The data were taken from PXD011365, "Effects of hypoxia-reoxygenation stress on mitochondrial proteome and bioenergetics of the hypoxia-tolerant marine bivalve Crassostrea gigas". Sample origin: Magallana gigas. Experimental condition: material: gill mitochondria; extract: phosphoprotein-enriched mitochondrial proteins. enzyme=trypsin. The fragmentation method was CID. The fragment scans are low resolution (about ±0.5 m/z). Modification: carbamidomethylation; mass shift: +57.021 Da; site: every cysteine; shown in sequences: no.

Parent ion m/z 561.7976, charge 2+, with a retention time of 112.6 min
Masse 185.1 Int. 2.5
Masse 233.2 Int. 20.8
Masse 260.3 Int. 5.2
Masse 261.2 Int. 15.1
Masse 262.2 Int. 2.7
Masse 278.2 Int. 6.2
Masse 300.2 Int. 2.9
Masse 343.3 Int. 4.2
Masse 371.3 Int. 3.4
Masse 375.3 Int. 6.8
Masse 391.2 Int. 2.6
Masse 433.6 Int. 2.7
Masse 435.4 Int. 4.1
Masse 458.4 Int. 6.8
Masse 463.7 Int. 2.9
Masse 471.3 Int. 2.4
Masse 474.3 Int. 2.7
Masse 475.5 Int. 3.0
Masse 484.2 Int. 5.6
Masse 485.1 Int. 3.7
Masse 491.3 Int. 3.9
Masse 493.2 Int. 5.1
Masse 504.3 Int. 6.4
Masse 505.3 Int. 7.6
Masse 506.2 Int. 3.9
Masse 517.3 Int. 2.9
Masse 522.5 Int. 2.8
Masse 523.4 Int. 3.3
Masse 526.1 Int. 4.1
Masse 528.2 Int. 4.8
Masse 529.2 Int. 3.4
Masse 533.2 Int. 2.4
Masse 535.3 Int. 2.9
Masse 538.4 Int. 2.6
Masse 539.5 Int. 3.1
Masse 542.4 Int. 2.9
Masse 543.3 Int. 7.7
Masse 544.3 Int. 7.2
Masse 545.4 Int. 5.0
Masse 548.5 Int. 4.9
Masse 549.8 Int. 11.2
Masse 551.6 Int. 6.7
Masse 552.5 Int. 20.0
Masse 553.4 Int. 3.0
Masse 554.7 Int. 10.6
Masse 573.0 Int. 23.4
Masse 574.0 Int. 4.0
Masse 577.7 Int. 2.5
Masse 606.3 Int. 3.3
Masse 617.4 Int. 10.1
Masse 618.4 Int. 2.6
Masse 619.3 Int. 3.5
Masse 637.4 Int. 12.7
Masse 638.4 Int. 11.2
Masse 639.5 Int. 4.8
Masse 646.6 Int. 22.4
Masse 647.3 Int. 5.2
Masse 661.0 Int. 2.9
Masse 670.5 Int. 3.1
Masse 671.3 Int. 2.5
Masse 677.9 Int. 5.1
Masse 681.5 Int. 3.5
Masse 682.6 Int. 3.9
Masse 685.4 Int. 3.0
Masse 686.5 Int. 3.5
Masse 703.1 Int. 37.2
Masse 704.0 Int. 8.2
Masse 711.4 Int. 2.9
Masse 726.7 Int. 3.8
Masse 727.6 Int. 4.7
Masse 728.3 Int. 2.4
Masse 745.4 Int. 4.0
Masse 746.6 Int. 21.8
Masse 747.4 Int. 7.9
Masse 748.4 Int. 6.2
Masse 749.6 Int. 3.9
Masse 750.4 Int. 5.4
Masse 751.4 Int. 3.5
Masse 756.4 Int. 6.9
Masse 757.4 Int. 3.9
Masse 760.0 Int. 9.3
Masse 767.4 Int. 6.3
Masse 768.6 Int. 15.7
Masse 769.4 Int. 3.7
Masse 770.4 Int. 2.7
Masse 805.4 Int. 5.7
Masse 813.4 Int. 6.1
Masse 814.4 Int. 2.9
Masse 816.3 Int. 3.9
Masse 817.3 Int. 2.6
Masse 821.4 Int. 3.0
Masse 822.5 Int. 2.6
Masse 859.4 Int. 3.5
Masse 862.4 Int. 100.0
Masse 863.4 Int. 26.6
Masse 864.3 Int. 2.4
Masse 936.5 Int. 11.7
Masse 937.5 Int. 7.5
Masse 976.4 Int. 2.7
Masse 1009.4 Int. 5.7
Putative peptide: LFGGMLEDIK
Assignment confidence: 0.99
PTMs: none
Molecular formula: C51H83N11O15S
Mass error: +1.4 ppm
Precursor neutral mass: 1121.581 Da
Fragment matches: 233.2 [a2], 260.3 [y2], 261.2 [b2], 300.2 [b3-H2O], 504.3 [y4], 617.4 [y5], 618.4 [y5 isotope], 619.3 [b6], 805.4 [y7], 862.4 [y8]